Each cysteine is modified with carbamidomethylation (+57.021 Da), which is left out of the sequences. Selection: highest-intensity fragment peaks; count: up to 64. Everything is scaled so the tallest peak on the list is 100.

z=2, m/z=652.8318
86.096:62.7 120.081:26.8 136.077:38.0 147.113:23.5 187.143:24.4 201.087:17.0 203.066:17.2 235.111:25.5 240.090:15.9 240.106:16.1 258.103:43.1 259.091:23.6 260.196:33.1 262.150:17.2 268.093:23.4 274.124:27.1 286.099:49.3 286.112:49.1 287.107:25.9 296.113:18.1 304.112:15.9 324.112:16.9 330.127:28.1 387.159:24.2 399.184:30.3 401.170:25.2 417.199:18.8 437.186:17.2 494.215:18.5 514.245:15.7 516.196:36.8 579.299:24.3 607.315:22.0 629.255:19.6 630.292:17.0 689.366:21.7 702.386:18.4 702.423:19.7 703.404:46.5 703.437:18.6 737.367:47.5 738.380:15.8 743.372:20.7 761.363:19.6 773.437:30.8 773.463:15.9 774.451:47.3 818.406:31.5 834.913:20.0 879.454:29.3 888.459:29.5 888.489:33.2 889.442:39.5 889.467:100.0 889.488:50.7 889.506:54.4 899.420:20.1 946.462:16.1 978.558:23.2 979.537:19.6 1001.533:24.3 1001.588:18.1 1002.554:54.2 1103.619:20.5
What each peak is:
mz,ion
147.113,y1+ +K
260.196,y2+ +I
773.437,y7+
888.459,y8+ +D
1001.533,y9+ +L
203.066,b2+ +DS
304.112,b3+ +T
417.199,b4+ +L
286.099,b3-H2O+
399.184,b4-H2O+
86.096,immonium L/I
Top candidate: DSTLDAAEEIIK
Chance of being right: 0.99
PTMs: none | Theoretical neutral mass: 1303.6507 Da | Explained intensity: 18% | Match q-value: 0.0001 | Source protein: Kynurenine--oxoglutarate transaminase 3 (KYAT3, Q6YP21) | Location: 436-447 | Precursor neutral mass: 1303.649 Da | Order not fixed by the main ion series: D1-S2, A6-I10

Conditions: Species of origin: Homo sapiens. Experimental condition: material: induced pluripotent stem cells; strain: 32R1-P32. Proteolysis: trypsin. The peptides were measured on TripleTOF 5600.